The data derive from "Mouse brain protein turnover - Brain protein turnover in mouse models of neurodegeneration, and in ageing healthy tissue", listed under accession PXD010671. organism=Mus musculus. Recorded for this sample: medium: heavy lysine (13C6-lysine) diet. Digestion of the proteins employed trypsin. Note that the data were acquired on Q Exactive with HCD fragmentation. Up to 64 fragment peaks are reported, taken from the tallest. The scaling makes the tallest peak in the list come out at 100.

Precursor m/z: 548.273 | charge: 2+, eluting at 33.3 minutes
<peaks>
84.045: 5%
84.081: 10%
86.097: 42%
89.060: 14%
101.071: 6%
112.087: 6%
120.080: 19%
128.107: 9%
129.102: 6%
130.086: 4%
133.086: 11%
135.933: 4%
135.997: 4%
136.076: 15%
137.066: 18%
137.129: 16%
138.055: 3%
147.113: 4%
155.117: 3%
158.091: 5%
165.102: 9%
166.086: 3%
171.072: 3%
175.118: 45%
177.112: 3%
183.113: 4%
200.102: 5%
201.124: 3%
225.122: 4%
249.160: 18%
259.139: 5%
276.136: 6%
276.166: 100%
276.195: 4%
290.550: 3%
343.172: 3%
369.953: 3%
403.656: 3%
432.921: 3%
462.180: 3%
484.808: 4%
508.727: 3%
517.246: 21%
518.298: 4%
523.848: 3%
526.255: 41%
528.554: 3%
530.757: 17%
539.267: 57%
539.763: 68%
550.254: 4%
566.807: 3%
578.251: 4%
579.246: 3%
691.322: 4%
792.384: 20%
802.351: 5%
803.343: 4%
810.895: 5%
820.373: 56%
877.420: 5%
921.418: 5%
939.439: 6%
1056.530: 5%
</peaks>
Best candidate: QALNEIETR with a sodium ion in place of a proton (+21.982 Da); the site is not settled
Assignment confidence: favoured, 75%
Marked peaks:
84.05  imm(E-H2O)
86.10  imm(L/I)
101.07  a1
112.09  imm(R-NH3)
158.09  y1-NH3
175.12  y1
200.10  b2
259.14  y2-NH3
276.17  y2
518.30  y4
539.27  prec-H2O++
539.76  prec-NH3++
550.25  a5
578.25  b5
691.32  b6
792.38  a7
802.35  b7-H2O
803.34  b7-NH3
820.37  b7
921.42  b8